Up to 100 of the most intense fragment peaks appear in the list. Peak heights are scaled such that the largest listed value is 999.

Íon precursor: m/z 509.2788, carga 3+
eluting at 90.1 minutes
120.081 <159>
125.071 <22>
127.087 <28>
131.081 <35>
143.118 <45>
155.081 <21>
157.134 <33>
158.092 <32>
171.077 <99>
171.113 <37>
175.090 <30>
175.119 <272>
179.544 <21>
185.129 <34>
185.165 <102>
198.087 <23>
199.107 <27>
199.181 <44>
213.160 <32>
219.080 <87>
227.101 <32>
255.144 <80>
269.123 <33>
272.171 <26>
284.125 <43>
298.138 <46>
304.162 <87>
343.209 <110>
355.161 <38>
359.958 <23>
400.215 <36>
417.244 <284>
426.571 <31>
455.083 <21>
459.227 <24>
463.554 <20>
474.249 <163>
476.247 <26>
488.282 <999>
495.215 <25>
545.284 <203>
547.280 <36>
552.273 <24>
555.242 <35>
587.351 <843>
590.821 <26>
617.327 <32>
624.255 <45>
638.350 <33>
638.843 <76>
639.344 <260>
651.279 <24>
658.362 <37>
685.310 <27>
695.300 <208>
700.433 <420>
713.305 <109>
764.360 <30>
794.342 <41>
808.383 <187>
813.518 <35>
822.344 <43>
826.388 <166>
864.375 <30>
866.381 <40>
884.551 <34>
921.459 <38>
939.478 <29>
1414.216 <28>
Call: GTGPEAEAILVALER - 99%
Calculated monoisotopic mass: 1524.8148 Da | Explained intensity: 68% | Species: Paracoccus denitrificans | Neutral mass: 1524.815 Da
Identified fragments:
127.087	int GP-CO
131.081	a2
143.118	int VA-CO
155.081	int GP
157.134	int AI-CO
158.092	y1-NH3
171.113	int VA
175.119	y1
185.129	int AI
185.165	int LV-CO
198.087	b3-H2O
199.107	int PE-CO
213.160	int LV
227.101	int PE
284.125	int GPE
298.138	int PEA
304.162	y2
355.161	int GPEA
400.215	y3-NH3
417.244	y3
488.282	y4
495.215	b6-H2O
587.351	y5
685.310	a8
695.300	b8-H2O
700.433	y6
713.305	b8
808.383	b9-H2O
813.518	y7
826.388	b9
884.551	y8
921.459	b10-H2O
939.478	b10

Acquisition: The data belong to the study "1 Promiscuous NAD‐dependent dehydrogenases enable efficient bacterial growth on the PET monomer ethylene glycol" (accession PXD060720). Derived from Paracoccus denitrificans SD1. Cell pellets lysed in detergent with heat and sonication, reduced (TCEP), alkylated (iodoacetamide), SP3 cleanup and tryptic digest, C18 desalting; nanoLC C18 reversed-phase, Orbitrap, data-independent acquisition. Enzyme used for proteolysis: trypsin. Recorded with HCD fragmentation (instrument: Orbitrap Exploris 480).